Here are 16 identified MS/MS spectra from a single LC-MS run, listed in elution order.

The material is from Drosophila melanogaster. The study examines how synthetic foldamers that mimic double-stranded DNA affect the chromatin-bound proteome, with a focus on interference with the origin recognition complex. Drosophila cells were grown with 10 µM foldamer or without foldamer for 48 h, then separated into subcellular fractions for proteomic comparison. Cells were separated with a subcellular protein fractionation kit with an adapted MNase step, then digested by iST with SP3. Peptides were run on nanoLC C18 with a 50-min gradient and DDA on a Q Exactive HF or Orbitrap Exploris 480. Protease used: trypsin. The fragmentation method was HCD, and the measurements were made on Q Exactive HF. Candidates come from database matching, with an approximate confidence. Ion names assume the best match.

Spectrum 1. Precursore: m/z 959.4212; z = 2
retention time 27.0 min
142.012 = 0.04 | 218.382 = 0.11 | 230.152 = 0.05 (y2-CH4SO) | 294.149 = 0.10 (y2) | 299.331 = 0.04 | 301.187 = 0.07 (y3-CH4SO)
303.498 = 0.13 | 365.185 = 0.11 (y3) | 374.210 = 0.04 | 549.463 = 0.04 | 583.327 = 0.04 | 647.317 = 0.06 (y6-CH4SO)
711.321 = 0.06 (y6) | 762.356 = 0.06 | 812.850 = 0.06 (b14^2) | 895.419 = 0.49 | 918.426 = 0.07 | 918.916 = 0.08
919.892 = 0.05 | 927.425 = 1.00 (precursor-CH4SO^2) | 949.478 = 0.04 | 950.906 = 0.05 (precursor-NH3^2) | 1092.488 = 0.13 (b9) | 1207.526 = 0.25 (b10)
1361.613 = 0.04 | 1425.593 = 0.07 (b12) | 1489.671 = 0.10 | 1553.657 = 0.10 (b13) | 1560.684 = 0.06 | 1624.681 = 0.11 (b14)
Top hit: LAEQSERYDDM[Oxidation]AQAM[Oxidation]K
ID confidence: high, 90%
Theoretical neutral mass: 1916.8244 Da; Share of listed intensity explained: 60%

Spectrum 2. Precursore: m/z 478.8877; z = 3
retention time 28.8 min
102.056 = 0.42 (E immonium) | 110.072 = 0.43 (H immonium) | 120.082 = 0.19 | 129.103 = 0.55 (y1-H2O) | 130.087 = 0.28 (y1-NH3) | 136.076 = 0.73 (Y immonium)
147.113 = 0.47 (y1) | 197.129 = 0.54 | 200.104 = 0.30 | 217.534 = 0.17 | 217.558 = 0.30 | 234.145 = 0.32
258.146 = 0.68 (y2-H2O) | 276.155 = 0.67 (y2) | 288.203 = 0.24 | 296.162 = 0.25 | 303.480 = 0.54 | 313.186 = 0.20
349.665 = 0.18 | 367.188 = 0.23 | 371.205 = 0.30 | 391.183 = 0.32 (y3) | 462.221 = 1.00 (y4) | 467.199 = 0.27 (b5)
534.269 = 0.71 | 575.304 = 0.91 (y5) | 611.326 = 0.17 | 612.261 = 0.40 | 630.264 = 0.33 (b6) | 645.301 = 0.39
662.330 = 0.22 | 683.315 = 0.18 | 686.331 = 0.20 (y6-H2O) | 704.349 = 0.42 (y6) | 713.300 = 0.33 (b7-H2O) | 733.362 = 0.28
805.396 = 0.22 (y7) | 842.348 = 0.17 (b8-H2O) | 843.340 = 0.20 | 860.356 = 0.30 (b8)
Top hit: NGHGTYTELADEK
ID confidence: very high, 99%
Theoretical neutral mass: 1433.6423 Da; Share of listed intensity explained: 58%

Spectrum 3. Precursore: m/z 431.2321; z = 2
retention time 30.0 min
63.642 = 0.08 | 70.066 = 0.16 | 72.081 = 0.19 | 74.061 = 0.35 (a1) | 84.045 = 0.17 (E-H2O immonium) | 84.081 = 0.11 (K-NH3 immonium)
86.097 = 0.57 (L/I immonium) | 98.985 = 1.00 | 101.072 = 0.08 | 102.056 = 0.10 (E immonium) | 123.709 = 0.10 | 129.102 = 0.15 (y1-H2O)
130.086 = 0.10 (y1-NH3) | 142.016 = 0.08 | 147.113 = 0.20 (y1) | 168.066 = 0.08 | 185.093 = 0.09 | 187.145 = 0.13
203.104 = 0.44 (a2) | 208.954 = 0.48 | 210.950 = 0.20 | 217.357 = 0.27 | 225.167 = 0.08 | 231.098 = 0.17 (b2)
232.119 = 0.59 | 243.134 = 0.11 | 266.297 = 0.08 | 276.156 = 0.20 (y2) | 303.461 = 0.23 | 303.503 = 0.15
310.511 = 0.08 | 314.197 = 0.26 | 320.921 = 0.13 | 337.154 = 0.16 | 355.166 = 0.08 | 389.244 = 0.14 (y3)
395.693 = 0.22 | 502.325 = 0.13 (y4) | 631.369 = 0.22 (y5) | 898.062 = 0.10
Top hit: TEELLEK
ID confidence: very high, 99%
Theoretical neutral mass: 860.4491 Da; Share of listed intensity explained: 37%

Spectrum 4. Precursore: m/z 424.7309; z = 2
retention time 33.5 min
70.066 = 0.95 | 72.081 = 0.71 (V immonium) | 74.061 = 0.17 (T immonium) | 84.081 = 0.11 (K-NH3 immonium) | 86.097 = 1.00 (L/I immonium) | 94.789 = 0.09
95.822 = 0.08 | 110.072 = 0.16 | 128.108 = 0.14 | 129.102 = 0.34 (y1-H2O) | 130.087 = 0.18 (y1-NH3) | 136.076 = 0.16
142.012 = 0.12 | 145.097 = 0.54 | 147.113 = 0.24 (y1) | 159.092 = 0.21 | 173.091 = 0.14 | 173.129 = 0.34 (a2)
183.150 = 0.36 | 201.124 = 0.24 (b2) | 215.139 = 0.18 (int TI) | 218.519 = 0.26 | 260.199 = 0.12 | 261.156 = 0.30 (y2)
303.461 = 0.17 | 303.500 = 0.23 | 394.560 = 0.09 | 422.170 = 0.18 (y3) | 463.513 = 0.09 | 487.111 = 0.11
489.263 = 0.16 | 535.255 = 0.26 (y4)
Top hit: VTILC[+58.0055]NK
ID confidence: high, 90%

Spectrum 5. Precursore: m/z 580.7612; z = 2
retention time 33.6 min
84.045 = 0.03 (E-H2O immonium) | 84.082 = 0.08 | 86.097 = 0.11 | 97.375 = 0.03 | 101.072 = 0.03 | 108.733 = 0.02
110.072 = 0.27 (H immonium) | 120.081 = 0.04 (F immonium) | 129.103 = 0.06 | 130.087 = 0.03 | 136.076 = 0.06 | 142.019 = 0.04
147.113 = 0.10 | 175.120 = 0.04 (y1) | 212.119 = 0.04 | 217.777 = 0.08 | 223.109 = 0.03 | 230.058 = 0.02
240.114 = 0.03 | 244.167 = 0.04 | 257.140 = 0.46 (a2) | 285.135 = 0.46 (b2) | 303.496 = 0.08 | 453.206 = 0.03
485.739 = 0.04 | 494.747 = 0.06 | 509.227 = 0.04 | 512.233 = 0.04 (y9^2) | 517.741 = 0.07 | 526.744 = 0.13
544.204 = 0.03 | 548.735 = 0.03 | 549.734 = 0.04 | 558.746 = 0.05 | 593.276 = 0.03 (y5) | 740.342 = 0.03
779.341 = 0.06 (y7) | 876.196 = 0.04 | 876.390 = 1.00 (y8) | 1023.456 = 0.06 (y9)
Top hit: HFPGEC[+58.0055]VASR
ID confidence: high, 90%

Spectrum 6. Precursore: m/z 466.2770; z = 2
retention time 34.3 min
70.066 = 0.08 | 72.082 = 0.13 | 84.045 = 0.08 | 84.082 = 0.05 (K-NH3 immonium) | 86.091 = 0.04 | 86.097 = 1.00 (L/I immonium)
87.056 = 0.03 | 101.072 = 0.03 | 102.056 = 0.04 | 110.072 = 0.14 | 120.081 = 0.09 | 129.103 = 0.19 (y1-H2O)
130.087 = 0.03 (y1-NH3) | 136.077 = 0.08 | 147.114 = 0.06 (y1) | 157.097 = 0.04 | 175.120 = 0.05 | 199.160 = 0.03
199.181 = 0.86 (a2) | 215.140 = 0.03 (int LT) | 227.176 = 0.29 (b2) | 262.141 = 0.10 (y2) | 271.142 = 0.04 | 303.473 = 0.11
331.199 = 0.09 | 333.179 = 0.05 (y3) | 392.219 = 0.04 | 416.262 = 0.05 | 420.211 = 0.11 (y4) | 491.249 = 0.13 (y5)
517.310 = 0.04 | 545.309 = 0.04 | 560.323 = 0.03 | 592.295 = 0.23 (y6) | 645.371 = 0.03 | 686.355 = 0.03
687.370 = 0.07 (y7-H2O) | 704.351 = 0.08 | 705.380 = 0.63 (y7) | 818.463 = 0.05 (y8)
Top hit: LILTASADK
ID confidence: very high, 99%
Theoretical neutral mass: 930.5386 Da; Share of listed intensity explained: 73%

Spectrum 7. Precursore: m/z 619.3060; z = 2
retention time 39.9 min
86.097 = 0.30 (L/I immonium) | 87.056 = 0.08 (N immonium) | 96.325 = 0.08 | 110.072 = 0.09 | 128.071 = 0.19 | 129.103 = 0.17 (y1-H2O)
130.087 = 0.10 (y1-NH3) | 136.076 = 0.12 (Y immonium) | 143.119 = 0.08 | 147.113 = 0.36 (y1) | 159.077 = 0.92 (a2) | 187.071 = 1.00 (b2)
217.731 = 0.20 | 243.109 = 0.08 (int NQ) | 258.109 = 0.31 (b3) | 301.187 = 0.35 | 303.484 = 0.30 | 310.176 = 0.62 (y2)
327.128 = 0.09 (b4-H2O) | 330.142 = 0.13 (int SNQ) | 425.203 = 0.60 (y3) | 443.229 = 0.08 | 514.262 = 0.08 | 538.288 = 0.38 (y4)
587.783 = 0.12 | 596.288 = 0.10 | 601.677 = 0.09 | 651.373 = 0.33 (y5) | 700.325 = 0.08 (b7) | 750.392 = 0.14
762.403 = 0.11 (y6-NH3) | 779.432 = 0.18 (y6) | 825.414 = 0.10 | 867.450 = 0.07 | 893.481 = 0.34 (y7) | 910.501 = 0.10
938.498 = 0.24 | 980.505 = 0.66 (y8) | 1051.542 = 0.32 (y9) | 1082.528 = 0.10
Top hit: DAASNQLIDYK
ID confidence: very high, 99%
Theoretical neutral mass: 1236.5986 Da; Share of listed intensity explained: 74%

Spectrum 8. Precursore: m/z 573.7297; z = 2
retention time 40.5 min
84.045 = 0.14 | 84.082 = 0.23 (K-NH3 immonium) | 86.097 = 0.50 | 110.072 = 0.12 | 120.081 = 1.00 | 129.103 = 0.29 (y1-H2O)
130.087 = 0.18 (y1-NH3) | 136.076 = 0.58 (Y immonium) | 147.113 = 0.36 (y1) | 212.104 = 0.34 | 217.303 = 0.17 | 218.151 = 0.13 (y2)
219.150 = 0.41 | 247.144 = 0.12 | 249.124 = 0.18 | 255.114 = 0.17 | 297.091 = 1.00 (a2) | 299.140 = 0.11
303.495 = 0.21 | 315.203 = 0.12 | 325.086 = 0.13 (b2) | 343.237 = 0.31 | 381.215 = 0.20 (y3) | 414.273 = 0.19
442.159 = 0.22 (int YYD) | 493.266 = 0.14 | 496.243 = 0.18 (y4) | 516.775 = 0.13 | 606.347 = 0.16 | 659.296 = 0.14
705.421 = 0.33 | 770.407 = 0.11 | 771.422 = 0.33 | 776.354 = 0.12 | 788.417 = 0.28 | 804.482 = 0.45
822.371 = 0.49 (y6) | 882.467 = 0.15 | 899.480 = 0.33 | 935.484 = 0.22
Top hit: C[+58.0055]YYYDYAK
ID confidence: high, 90%
Probable second peptide in the scan: ASAIVVITTSGK [z=2] - 493.266 (y5), 606.347 (y6), 705.421 (y7), 804.482 (y8)

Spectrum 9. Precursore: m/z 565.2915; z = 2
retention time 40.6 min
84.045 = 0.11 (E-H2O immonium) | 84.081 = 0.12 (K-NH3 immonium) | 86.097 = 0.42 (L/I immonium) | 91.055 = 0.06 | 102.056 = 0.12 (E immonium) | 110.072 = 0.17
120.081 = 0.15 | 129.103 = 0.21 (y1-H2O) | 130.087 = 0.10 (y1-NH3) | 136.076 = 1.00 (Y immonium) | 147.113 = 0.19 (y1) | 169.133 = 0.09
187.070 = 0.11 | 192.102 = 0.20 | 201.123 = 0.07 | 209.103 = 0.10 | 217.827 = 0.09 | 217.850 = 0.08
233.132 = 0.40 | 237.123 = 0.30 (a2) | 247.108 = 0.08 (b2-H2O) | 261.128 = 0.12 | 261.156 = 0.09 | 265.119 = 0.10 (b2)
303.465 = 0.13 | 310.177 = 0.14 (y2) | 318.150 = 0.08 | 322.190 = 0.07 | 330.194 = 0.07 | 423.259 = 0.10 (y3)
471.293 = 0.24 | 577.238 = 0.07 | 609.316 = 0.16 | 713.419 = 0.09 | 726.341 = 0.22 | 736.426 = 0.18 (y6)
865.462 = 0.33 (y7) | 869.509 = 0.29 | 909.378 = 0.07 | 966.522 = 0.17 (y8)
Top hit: YTEAEILYK
ID confidence: very high, 99%
Theoretical neutral mass: 1128.5703 Da; Share of listed intensity explained: 53%
Probable second peptide in the scan: M[Oxidation]IGVIEPINK [z=2] - 261.128 (b2), 261.156 (y2), 318.150 (b3), 471.293 (y4), 713.419 (y6), 869.509 (y8)

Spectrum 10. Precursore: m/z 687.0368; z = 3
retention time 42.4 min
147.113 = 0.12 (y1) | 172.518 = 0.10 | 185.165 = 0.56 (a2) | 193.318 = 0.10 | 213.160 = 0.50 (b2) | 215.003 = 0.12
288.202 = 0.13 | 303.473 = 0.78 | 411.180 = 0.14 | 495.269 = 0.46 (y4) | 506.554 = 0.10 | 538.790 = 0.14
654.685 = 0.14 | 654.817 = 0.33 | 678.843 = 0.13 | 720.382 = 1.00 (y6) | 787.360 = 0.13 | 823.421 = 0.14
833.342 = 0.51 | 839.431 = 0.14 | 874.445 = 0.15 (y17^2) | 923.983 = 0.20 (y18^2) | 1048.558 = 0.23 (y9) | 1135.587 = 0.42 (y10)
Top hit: LVVAENGGALSSQLPQPNHK
ID confidence: high, 90%
Theoretical neutral mass: 2058.0858 Da; Share of listed intensity explained: 54%

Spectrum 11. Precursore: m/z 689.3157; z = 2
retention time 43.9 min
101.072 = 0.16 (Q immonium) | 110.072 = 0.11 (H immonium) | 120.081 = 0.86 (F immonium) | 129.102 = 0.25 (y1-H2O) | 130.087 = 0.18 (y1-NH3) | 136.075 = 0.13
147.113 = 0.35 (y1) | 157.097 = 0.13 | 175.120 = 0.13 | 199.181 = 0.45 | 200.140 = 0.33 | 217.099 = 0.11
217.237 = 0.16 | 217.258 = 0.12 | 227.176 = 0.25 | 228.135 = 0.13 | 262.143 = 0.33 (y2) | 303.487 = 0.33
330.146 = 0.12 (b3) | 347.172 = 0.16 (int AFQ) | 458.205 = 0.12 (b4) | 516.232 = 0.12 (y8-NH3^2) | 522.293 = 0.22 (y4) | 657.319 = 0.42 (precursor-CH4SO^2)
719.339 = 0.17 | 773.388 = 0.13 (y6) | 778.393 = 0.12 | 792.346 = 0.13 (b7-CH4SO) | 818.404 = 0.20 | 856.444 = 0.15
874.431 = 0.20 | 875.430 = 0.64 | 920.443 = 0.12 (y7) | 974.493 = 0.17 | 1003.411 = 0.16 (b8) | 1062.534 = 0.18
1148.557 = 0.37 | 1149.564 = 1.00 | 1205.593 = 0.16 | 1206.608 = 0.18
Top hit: [Gln->pyro-Glu]-QAFQM[Oxidation]NHFLDK
ID confidence: very high, 99%
Theoretical neutral mass: 1376.6183 Da; Share of listed intensity explained: 40%

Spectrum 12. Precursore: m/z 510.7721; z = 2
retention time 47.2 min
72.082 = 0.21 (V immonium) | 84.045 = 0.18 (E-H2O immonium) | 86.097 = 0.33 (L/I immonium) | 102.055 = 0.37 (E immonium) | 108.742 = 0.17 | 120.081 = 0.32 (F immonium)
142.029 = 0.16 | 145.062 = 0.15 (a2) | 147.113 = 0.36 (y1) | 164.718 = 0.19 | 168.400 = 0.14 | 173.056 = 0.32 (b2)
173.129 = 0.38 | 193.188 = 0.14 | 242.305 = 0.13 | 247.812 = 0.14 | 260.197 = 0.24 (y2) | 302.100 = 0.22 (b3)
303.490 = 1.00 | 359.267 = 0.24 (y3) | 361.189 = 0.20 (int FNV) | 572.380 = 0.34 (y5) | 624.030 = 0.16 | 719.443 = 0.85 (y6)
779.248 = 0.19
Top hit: DGEFNVVLK
ID confidence: very high, 99%
Theoretical neutral mass: 1019.5288 Da; Share of listed intensity explained: 61%

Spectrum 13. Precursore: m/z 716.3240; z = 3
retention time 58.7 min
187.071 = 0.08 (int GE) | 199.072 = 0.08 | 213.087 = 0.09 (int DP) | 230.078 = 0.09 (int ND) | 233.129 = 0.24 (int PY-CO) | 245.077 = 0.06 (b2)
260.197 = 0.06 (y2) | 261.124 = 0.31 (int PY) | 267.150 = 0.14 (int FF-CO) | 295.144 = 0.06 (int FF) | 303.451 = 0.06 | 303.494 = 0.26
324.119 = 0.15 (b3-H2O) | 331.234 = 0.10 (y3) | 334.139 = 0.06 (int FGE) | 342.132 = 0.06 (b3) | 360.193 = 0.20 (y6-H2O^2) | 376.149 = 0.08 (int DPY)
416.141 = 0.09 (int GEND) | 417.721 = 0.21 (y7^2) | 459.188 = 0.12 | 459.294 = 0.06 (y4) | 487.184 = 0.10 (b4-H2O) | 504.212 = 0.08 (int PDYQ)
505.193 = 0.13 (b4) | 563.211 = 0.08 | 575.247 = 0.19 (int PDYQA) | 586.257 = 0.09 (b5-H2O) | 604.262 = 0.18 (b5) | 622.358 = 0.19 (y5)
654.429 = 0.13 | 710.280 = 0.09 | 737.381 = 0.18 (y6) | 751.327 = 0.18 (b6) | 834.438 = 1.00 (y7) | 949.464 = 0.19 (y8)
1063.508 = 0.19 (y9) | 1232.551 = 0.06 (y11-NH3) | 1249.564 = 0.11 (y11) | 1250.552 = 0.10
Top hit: EDPYVFFGENDPDYQAIK
ID confidence: very high, 99%
Theoretical neutral mass: 2145.9531 Da; Share of listed intensity explained: 84%

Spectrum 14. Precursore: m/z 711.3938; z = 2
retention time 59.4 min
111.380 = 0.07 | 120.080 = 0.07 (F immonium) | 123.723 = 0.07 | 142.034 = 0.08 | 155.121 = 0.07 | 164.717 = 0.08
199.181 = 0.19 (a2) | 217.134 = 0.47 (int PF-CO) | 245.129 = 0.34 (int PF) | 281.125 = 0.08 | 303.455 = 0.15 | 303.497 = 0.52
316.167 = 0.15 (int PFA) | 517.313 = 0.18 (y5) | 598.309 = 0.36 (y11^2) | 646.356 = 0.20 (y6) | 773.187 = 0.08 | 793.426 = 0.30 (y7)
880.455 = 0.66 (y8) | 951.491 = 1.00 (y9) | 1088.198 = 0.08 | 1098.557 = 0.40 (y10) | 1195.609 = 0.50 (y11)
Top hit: LLPFASFEGSVVR
ID confidence: very high, 99%
Theoretical neutral mass: 1420.7715 Da; Share of listed intensity explained: 79%

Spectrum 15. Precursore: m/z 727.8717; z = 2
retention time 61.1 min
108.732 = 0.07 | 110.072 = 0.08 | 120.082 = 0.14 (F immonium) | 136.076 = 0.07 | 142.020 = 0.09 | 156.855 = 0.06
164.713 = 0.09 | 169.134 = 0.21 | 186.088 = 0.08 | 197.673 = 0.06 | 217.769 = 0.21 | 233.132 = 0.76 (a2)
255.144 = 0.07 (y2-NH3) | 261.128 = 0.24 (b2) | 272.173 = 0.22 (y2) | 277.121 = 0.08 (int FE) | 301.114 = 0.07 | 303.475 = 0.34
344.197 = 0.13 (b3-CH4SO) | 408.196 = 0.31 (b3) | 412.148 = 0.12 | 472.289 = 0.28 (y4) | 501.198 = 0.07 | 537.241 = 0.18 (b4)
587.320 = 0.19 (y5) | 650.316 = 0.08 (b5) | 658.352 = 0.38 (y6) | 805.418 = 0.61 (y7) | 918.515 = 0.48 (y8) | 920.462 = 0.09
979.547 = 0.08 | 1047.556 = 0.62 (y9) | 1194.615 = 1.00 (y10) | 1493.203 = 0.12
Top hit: M[Oxidation]IFELFADTVPR
ID confidence: very high, 99%
Theoretical neutral mass: 1453.7275 Da; Share of listed intensity explained: 75%

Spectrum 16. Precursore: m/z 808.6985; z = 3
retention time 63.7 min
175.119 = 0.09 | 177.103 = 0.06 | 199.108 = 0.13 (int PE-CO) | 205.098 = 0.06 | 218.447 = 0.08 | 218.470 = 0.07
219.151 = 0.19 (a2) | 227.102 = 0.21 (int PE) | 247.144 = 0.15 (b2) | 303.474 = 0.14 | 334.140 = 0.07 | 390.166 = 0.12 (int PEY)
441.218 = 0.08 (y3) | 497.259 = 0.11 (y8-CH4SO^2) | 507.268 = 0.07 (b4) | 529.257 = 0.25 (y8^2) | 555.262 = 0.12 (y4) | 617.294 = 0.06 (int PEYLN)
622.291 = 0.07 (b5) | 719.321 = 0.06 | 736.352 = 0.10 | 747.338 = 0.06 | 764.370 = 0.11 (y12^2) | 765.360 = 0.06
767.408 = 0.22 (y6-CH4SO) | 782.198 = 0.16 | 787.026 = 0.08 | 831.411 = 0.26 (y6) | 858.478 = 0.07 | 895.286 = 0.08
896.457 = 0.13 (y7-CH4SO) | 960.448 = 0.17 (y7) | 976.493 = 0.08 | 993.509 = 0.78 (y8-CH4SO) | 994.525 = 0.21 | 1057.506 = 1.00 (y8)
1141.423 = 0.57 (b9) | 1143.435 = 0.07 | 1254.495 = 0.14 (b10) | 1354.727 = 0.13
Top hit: VFIM[+15.9949]DNC[+58.0055]EDLIPEYLNFM[+15.9949]K
ID confidence: high, 90%